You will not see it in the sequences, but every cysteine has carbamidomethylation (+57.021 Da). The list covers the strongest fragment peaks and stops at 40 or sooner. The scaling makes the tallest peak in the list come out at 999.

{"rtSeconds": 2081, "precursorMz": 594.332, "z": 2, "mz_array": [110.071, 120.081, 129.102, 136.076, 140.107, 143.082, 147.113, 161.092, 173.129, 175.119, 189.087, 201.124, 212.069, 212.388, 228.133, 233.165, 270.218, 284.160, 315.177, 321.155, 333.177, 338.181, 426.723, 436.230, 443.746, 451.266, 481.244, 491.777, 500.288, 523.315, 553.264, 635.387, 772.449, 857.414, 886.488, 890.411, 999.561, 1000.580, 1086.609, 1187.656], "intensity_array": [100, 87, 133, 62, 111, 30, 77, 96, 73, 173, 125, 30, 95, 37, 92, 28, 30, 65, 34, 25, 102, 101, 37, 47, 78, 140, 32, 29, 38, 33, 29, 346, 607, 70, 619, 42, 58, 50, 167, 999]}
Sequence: TSINHK(prop)IYR - 0.90
Intensity explained: 80% | Bond coverage: 8 of 8 | From protein: Large ribosomal subunit protein uL3 (RPL3, P14126) | Position in protein: 276-284
Assigned peaks: 175.119 y1, 338.181 y2, 451.266 y3, 635.387 y4, 772.449 y5, 886.488 y6, 443.746 y6²⁺, 999.561 y7, 500.288 y7²⁺, 1086.609 y8, 189.087 b2, 553.264 b5, 321.155 y2-NH3, 491.777 y7-NH3²⁺, 284.160 b3-H2O, 161.092 a2, 1187.656 p, 173.129 internal SI-CO, 201.124 internal SI, 228.133 internal IN, 436.230 internal NHK(prop), 110.071 imm. H, 136.076 imm. Y

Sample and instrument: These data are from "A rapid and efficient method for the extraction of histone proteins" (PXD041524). Species sampled: Saccharomyces cerevisiae. Histones extracted with acidified ethanol and processed by filter-aided sample preparation; peptides separated on home-made C18 column, 56-min acetonitrile gradient, Easy nLC-1000 with Q Exactive HF, data-dependent top-15 HCD. The digestion used trypsin. The instrument was Q Exactive HF.